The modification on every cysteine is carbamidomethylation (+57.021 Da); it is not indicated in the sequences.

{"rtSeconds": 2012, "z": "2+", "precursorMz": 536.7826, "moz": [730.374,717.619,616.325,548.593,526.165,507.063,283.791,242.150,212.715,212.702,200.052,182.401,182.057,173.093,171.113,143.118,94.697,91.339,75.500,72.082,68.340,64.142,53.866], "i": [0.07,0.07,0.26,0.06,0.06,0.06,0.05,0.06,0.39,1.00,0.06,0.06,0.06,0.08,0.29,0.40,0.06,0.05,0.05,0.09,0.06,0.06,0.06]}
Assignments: 72.082 imm(V) | 143.118 a2 | 171.113 b2 | 242.150 b3 | 616.325 y5 | 730.374 y6
ID: AVATNPCAIR (high)
Modifications: only the fixed ones
Formula: C44H77N15O14S
Calculated monoisotopic mass: 1071.5495 Da
Mass error: +1.1 ppm
Backbone bonds with an ion: 4 of 9
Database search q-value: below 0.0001
Taxon: Cryptococcus neoformans
Observed mass: 1071.551 Da
Order not fixed by the main ion series: A1-V2, P6-R10

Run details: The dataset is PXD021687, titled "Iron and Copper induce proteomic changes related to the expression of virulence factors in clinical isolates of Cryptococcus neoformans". Sampled organism(s): Cryptococcus neoformans VNI. Sample details: strain: clinical isolate 2807 (VNI); material: cytoplasmic protein extract of yeast cells; medium: minimal medium. Enzyme: trypsin. Recorded on Q Exactive HF.